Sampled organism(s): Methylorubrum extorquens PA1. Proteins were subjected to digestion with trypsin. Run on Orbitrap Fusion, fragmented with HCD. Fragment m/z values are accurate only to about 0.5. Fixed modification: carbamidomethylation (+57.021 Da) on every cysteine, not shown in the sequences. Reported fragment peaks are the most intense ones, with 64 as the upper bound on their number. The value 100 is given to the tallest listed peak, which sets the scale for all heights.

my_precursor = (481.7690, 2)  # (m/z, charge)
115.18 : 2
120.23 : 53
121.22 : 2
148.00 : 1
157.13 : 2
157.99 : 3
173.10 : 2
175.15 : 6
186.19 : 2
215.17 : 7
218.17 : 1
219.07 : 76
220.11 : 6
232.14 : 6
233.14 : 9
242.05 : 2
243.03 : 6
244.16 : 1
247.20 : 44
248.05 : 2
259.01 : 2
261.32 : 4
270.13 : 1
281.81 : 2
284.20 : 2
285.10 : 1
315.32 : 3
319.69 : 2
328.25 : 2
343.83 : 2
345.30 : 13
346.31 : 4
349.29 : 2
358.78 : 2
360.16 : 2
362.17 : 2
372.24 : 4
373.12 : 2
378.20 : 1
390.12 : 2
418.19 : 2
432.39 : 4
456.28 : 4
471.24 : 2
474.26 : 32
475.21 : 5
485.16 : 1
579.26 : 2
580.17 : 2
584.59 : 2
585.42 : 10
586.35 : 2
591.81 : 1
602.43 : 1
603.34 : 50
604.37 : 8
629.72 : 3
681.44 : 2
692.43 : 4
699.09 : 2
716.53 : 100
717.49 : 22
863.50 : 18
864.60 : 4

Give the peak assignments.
[(120.23, "immonium F"), (175.15, "y(1)"), (215.17, "y(2)-NH3"), (219.07, "a(2)"), (232.14, "y(2)"), (247.20, "b(2)"), (328.25, "y(3)-NH3"), (345.30, "y(3)"), (358.78, "y(6)(2+)"), (360.16, "b(3)"), (432.39, "y(7)(2+)"), (456.28, "y(4)-H2O"), (471.24, "b(4)-H2O"), (474.26, "y(4)"), (475.21, "y(4) M+1"), (585.42, "y(5)-H2O"), (603.34, "y(5)"), (604.37, "y(5) M+1"), (716.53, "y(6)"), (717.49, "y(6) M+1"), (863.50, "y(7)"), (864.60, "y(7) M+1")]

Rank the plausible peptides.
VFLEELGR - confident, 99%

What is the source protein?
UDP-N-acetylglucosamine 2-epimerase (TK0001_1609, A0A2N9ALI2), residues 216 to 223.

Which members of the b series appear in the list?
b2 and b3.

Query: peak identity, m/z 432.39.
The peak at m/z 432.39 is assigned to y(7)(2+), which represents the last 7 residues (FLEELGR), charge 2+.